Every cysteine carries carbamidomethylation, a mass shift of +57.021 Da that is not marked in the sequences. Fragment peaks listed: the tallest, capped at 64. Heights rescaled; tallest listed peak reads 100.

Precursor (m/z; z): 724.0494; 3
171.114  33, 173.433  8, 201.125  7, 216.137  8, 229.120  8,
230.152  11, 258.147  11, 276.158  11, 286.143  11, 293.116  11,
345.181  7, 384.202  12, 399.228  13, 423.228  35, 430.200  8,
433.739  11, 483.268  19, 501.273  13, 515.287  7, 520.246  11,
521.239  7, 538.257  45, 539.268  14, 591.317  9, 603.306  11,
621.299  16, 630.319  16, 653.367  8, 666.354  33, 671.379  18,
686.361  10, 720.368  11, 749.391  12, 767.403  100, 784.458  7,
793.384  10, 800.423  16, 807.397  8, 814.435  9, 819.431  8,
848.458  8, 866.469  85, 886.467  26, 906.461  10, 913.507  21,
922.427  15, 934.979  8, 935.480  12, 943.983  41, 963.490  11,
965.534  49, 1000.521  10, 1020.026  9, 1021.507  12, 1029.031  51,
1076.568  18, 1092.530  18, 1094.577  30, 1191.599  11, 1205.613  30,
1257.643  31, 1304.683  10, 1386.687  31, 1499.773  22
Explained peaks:
- 767.403: y6
- 866.469: y7
- 1029.031: y18^2
- 965.534: y8
- 538.257: y4
- 943.983: y16^2
- 423.228: y3
- 171.114: b2
- 666.354: y5
- 1257.643: y10
- 1386.687: y11
- 1094.577: y9
- 1205.613: b11
- 886.467: y15^2
- 1499.773: y12
- 913.507: b9
- 483.268: y8^2
- 671.379: b7
- 1076.568: b10
- 399.228: b4
- 935.480: y16-17^2
- 749.391: y6-18
- 384.202: y6^2
- 286.143: GID internal
- 230.152: TK internal
- 603.306: b11^2
- 520.246: y4-18
- 258.147: y2-18
- 293.116: EY internal
- 276.158: y2
- 433.739: y7^2
- 686.361: y18^3
- 1000.521: y17^2
- 1304.683: b12
- 1020.026: y18-18^2
- 814.435: y13^2
- 229.120: ID internal
- 653.367: b7-18
- 934.979: y16-18^2
- 848.458: y7-18
- 216.137: SK internal
- 201.125: VT internal
- 345.181: TKD internal
- 784.458: b8
Call: IGIDGSKLEYEVVTKDFEK
How sure: 99%
Explained intensity: 81% | Residues whose order the peaks leave open: G5-S6, E18-K19

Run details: Sample source (organism): Fusobacterium nucleatum subsp. nucleatum ATCC 23726. Experimental condition: strain: ATCC 23726. Digestion: trypsin. Tandem mass spectra were obtained on Orbitrap Fusion by means of HCD fragmentation.